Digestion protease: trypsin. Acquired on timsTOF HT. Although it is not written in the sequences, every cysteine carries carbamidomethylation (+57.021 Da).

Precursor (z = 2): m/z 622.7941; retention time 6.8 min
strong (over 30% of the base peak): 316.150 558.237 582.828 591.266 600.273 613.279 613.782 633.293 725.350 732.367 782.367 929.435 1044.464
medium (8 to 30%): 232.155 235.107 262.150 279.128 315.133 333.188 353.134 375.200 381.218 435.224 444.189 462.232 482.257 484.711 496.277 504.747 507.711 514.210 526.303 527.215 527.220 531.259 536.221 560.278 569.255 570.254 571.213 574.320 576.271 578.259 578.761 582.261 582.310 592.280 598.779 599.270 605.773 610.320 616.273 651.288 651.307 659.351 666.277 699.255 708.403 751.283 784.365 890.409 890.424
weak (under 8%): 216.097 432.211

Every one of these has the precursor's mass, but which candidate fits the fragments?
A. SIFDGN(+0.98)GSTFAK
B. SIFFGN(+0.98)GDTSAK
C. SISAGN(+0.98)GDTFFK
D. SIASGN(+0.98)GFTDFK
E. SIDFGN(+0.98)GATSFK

SIDFGN(+0.98)GATSFK, candidate E.

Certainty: 99%
Peaks accounted for: 316.150 [b3+], 482.257 [y4+], 610.320 [y6+], 613.782 [prec-H2O++], 725.350 [y7+], 782.367 [y8+], 929.435 [y9+], 1044.464 [y10+]